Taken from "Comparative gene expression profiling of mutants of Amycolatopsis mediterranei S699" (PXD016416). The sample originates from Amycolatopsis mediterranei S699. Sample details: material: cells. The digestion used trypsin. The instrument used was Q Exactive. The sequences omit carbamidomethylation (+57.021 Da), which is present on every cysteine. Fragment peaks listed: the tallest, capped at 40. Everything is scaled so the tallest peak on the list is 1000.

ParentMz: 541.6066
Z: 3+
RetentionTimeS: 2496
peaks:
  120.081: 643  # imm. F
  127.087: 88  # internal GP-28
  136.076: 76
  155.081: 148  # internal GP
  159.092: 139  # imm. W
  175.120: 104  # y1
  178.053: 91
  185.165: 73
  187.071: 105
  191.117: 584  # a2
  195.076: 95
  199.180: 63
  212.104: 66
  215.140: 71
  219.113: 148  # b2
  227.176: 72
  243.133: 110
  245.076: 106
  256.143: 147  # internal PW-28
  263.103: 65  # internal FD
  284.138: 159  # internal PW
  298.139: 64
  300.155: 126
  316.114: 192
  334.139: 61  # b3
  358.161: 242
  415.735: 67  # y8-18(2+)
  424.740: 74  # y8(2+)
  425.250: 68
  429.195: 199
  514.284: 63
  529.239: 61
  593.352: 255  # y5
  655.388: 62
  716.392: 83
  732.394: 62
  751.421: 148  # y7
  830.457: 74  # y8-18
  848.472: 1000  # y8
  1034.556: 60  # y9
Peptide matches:
  AFDTGPWPGTPAHLR: 99%
Calculated monoisotopic mass: 1621.8001 Da
Precursor mass error: -1.3 ppm
Matched intensity: 65%
Bond coverage: 7 of 14
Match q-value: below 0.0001
Source protein: Betaine-aldehyde dehydrogenase (RAM_13295, A0A9R0NUZ7)
Protein positions: 51-65
Precursor neutral mass: 1621.798 Da
Residues the ladder does not order: A1-F2, T4-P6, G9-T10, P11-L14